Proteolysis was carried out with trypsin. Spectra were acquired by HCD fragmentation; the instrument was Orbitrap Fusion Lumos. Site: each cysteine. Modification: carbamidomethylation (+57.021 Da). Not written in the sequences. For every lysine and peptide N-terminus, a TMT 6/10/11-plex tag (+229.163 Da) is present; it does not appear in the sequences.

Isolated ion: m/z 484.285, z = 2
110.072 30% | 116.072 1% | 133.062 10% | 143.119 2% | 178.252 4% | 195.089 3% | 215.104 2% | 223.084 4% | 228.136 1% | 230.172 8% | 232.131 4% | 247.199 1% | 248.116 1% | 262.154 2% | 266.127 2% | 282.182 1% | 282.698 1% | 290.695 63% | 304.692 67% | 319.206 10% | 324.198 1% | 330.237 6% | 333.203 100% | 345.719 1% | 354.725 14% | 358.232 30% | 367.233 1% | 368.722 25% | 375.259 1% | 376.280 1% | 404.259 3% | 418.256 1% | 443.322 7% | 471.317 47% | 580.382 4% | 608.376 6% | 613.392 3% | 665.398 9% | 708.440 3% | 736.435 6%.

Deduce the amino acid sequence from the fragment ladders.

The precursor at m/z 484.285 with charge 2+ has a neutral mass of 966.555 Da.

The b series goes from the N-terminus, and its starting value is a proton (1.007):
b1 358.232: +357.225 = Q with the terminal +229.16
b2 471.317: +113.085 = L/I
b3 608.376: +137.059 = H
b4 665.398: +57.022 = G
b5 736.435: +71.037 = A
What is left from the last b ion to MH+ less water: 213.12 = a gap (could be G + R, or N + V, in either order)

Combined: QLHGA<gap 213.12>. These steps give only the mass of each gap. Leu and Ile weigh the same, so both are written L.

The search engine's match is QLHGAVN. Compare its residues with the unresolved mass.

The gap of 213.12 is VN, calculated 213.111.
Calculated mass 966.545 Da; observed 966.555 Da.

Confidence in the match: 0.98
Peak identities: y1+ 133.062, y2+ 232.131, b1+ 358.232, b2+ 471.317, b3+ 608.376, b4+ 665.398, b4++ 333.203, b5+ 736.435, b5++ 368.722, b6++ 418.256, y2-NH3+ 215.104, b4-H2O++ 324.198, a1+ 330.237, a2+ 443.322, a3+ 580.382, a5+ 708.440, internal HG 195.089, internal GAV 228.136, internal HGA 266.127, Imm-H 110.072, cleaved tag 230.172